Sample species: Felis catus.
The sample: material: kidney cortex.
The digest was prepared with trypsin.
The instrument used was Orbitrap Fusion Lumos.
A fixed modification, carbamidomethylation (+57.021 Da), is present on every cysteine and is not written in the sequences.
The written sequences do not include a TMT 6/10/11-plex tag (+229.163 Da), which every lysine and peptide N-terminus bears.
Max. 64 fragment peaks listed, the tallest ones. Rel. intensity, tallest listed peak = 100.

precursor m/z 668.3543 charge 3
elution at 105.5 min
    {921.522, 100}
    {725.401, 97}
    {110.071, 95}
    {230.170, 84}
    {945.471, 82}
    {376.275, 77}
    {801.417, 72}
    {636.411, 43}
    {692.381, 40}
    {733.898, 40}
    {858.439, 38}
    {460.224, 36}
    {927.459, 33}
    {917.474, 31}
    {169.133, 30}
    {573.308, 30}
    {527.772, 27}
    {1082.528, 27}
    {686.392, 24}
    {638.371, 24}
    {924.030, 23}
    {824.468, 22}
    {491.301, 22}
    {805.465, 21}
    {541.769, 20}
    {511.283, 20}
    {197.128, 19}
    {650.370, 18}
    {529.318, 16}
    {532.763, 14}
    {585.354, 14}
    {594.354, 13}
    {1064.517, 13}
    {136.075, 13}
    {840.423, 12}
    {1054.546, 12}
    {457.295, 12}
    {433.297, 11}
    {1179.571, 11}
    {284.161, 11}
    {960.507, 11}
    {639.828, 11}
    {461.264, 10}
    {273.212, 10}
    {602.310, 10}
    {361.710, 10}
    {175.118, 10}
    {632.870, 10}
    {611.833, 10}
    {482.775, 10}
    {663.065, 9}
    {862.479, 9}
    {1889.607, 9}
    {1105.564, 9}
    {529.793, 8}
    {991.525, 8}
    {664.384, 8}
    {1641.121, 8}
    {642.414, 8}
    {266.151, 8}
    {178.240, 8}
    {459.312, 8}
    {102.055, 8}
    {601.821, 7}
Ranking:
#1 DDILN(+0.98)GSHPVSFDK (99%)
Modifications: deamidation on N5
Molecular formula: C83[13C]8H141N19[15N]2O29
Calculated mass: 2002.0413 Da
Bond coverage: 12 of 13
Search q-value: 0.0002
Observed mass: 2002.041 Da
Residues the ladder does not order: D1-D2
Ions assigned:
y6: 921.522
y4: 725.401
H immonium: 110.071
tag ion: 230.170
b7: 945.471
y1: 376.275
b5: 801.417
b6: 858.439
b2: 460.224
b7-H2O: 927.459
a7: 917.474
internal PV-CO: 169.133
b3: 573.308
b8: 1082.528
b4: 686.392
y3: 638.371
y5: 824.468
y2: 491.301
b8^2+: 541.769
internal PV: 197.128
b8-H2O^2+: 532.763
b8-H2O: 1064.517
b6-H2O: 840.423
b9: 1179.571
internal PVS: 284.161
b10^2+: 639.828
y6^2+: 461.264
y7^2+: 529.793
internal PVS-H2O: 266.151
y9^2+: 601.821